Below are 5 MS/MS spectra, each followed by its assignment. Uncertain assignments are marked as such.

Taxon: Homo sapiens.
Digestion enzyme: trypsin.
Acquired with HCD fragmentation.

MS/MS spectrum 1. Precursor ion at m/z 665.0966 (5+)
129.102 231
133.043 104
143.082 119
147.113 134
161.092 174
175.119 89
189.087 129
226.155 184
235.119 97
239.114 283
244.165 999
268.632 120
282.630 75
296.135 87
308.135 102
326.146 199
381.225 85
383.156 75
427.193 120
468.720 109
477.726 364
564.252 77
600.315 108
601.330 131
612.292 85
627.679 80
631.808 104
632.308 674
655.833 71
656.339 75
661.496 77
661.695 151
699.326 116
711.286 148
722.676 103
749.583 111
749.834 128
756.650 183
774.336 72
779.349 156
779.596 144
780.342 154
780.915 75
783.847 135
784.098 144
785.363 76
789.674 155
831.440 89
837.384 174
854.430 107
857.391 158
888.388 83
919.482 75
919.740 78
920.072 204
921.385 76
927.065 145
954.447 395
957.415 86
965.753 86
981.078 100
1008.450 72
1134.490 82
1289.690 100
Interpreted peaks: y1 +K at 147.113 | y2 +P at 244.165 | y3 +H at 381.225 | y5 +C(+57.02)A at 612.292 | y6 +S at 699.326 | y8 +GT at 857.391 | y9 +P at 954.447 | y9++ at 477.726 | y18+++ at 722.676 | y22+++ at 837.384 | y24+++ +SC(+57.02) at 919.740 | b2 +ST at 189.087 | b3 +H at 326.146 | b4 +T at 427.193 | b5 +H at 564.252 | b5++ at 282.630 | b19+++ at 756.650 | b20+++ +V at 789.674 | y1-H2O at 129.102 | y2-H2O at 226.155 | y9-H2O++ at 468.720 | b3-H2O at 308.135 | a2 at 161.092 | p-NH3^5 at 661.496 | internal AA at 143.082 | internal PH at 235.119 | internal TH at 239.114 | imm. C(cam) at 133.043 | p-NH3^5 iso1 at 661.695 | y24+++ iso1 at 920.072
Peptide: STHTHSC(+57.02)SAADC(+57.02)YNRREPHVPGTSC(+57.02)AHPK isolated at M+1
Match confidence: 0.80
Other candidates: STHTHSC(+57.02)SAADC(+57.02)YN(+0.98)RREPHVPGTSC(+57.02)AHPK, probability 0.10
From protein: Shiftless antiviral inhibitor of ribosomal frameshifting protein (SHFL, Q9NUL5)

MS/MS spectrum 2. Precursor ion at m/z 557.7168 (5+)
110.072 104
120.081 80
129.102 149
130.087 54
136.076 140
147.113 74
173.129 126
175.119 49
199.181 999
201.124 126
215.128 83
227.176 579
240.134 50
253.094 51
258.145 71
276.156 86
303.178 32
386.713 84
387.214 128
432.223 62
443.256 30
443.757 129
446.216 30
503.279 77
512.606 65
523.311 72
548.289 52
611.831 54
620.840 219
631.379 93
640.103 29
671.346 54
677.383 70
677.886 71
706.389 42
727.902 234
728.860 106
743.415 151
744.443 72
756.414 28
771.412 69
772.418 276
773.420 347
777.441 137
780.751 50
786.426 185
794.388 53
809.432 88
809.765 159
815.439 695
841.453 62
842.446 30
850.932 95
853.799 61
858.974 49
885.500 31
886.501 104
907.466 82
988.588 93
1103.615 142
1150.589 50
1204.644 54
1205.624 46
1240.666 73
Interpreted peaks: y1 +K at 147.113 | y2 +E at 276.156 | y4 +NI at 503.279 | y5 +K at 631.379 | y8 +MIL at 988.588 | y9 +D at 1103.615 | y10 +H at 1240.666 | y10++ at 620.840 | y11++ +L at 677.383 | y12++ +T at 727.902 | y13++ +V at 777.441 | y14++ +Y at 858.974 | y18+++ at 743.415 | y19+++ +E at 786.426 | y20+++ +S at 815.439 | b2 +LI at 227.176 | y1-H2O at 129.102 | y1-NH3 at 130.087 | y2-H2O at 258.145 | y10-H2O++ at 611.831 | a2 at 199.181 | internal IS-CO at 173.129 | internal IS at 201.124 | internal HD at 253.094 | imm. H at 110.072 | imm. Y at 136.076 | y11++ iso1 at 677.886
Peptide: LIISELRNQYVTLHDMILKNIEK isolated at M+1
Match confidence: 0.90
Theoretical neutral mass: 2782.5415 Da; Matched intensity: 63%; From protein: Proteasome activator complex subunit 3 (PSME3, P61289); Residues the ladder does not order: L6-Q9, M16-L18, N20-I21

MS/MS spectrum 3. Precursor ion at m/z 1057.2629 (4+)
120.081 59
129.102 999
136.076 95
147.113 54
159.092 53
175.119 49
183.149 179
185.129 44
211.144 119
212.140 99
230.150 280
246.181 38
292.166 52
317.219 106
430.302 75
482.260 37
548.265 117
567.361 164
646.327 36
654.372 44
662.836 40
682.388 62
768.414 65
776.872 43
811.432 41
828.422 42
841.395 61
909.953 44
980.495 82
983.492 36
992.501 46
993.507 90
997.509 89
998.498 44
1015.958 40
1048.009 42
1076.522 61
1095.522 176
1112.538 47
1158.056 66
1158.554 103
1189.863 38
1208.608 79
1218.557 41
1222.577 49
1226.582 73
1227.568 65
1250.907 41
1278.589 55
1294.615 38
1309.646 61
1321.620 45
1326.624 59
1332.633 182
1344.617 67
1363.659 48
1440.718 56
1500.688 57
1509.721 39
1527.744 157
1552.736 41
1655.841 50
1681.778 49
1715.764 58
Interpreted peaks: y1 +K at 147.113 | y2 +V at 246.181 | y3 +A at 317.219 | y4 +L at 430.302 | y5 +H at 567.361 | y6 +D at 682.388 | y7 +E at 811.432 | y8 +W at 997.509 | y9 +D at 1112.538 | y10 +N at 1226.582 | y12 +LT at 1440.718 | y13 +S at 1527.744 | y14 +K at 1655.841 | y14++ at 828.422 | y15++ +Y at 909.953 | y16++ +F at 983.492 | y17++ +E at 1048.009 | y18++ +G at 1076.522 | y19++ +Y at 1158.056 | y20++ +E at 1222.577 | y33+++ at 1332.633 | b2 +TK at 230.150 | b11++ at 662.836 | y1-H2O at 129.102 | y9-NH3++ at 548.265 | y21-NH3++ at 1278.589 | b2-H2O at 212.140 | internal PI-CO at 183.149 | internal LA at 185.129 | internal PI at 211.144 | internal YK at 292.166 | internal PIWTR at 654.372 | internal PIWTRN at 768.414 | imm. F at 120.081 | imm. Y at 136.076 | imm. W at 159.092 | y19++ iso1 at 1158.554
Peptide: TKPIWTRNPDDITNEEYGEFYKSLTNDWEDHLAVK isolated at M+1
Match confidence: 0.65
Other candidates: TKPIWTRNPDDITN(+0.98)EEYGEFYKSLTNDWEDHLAVK, probability 0.25
From protein: Heat shock protein HSP 90-alpha (HSP90AA1, P07900)

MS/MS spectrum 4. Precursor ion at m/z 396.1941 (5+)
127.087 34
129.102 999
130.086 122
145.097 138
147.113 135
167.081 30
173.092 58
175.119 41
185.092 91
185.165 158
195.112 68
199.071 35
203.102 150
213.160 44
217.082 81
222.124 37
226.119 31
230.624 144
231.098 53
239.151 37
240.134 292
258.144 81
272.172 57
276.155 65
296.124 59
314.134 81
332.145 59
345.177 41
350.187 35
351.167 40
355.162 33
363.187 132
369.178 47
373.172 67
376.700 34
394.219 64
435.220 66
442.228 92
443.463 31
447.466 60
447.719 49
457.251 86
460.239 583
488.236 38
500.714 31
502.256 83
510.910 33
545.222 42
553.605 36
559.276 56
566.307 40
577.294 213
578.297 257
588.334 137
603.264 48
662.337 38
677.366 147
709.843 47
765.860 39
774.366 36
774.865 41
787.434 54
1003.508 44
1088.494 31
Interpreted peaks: y1 +K at 147.113 | y2 +E at 276.155 | y3 +S at 363.187 | y4 +P at 460.239 | y4++ at 230.624 | y5 +K at 588.334 | y7 +AQ at 787.434 | y7++ at 394.219 | y9 +SE at 1003.508 | y9++ at 502.256 | y10++ +K at 566.307 | y12+++ +GD at 435.220 | y13++ +N(+0.98) at 709.843 | y14++ +E at 774.366 | b2 +AT at 173.092 | b5 +EKE at 559.276 | y1-H2O at 129.102 | y1-NH3 at 130.086 | y2-H2O at 258.144 | y3-H2O at 345.177 | y4-H2O at 442.228 | y6-NH3++ at 350.187 | y14-NH3++ at 765.860 | a2 at 145.097 | internal PSE-H2O at 296.124 | internal PSE at 314.134 | internal KEN(+0.98)-H2O at 355.162 | internal KEN(+0.98) at 373.172 | internal TEKE at 488.236 | y14++ iso1 at 774.865
Peptide: ATEKEN(+0.98)GDKSEAQKPSEK
Match confidence: 0.99
Theoretical neutral mass: 1975.9334 Da; Matched intensity: 59%; From protein: Hypoxia up-regulated protein 1 (HYOU1, Q9Y4L1); Residues the ladder does not order: A1-T2, E3-K4, G7-D8, S10-E11, A12-Q13

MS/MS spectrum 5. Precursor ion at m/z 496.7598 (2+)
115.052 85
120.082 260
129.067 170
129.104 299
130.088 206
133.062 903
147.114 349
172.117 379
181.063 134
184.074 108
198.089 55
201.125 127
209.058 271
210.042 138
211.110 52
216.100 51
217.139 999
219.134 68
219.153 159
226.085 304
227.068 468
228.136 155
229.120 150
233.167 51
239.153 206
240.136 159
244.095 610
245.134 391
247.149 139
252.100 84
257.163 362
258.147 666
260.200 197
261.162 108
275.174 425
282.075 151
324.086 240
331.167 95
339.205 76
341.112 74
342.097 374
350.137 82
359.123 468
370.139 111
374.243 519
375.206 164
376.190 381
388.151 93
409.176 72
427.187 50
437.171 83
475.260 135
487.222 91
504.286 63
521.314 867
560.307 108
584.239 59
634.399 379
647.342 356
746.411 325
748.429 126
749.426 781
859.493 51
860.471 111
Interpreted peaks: y1 +K at 147.114 | y2 +Q at 275.174 | y3 +V at 374.243 | y4 +F at 521.314 | y4++ at 261.162 | y5 +I at 634.399 | y6 +N(+0.98) at 749.426 | b2 +DQ at 244.095 | b3 +N(+0.98) at 359.123 | y1-H2O at 129.104 | y1-NH3 at 130.088 | y2-H2O at 257.163 | y2-NH3 at 258.147 | y4-NH3 at 504.286 | b2-H2O at 226.085 | b2-NH3 at 227.068 | b3-H2O at 341.112 | b3-NH3 at 342.097 | a2 at 216.100 | internal N(+0.98)I-CO at 201.125 | internal FV-CO at 219.153 | internal VQ at 228.136 | internal N(+0.98)I at 229.120 | internal FV at 247.149 | internal FVQ at 375.206 | internal N(+0.98)IF at 376.190 | internal N(+0.98)IFV at 475.260 | imm. F at 120.082
Peptide: DQN(+0.98)IFVQK
Match confidence: 0.99
Theoretical neutral mass: 991.4975 Da; Matched intensity: 57%; From protein: Biliverdin reductase A (BLVRA, P53004); Residues the ladder does not order: D1-Q2